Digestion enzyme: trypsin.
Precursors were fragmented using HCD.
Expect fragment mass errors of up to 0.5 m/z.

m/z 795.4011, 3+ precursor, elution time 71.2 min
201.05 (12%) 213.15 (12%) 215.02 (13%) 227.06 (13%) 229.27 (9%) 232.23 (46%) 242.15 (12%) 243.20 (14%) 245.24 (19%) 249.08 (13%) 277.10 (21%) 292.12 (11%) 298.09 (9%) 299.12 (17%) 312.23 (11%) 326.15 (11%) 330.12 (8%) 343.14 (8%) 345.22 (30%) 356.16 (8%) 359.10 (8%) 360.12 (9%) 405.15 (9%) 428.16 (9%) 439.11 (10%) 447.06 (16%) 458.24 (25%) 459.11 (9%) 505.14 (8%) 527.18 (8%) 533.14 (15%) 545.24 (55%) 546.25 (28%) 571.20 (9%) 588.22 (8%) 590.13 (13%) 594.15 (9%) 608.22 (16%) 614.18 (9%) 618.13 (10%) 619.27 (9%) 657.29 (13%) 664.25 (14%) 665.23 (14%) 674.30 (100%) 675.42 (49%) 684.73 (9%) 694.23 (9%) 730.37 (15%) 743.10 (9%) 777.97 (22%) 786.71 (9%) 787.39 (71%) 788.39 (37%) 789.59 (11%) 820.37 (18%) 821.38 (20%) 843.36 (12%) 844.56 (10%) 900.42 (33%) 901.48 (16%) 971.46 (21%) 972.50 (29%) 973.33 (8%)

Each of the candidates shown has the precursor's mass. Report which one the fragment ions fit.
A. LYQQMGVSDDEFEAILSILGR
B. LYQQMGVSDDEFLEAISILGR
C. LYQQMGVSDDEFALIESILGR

The peptide is LYQQMGVSDDEFALIESILGR (C). A count of matched b and y ions gives 12 for A, 12 for B and 14 for C.

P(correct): 99%
Assignments:
  215.02 y2-NH3
  232.23 y2
  249.08 a2
  277.10 b2
  345.22 y3
  405.15 b3
  458.24 y4
  459.11 y4 M+1
  533.14 b4
  545.24 y5
  657.29 y6-NH3
  664.25 b5
  674.30 y6
  675.42 y6 M+1
  787.39 y7
  788.39 y7 M+1
  820.37 b7
  900.42 y8
  901.48 y8 M+1
  971.46 y9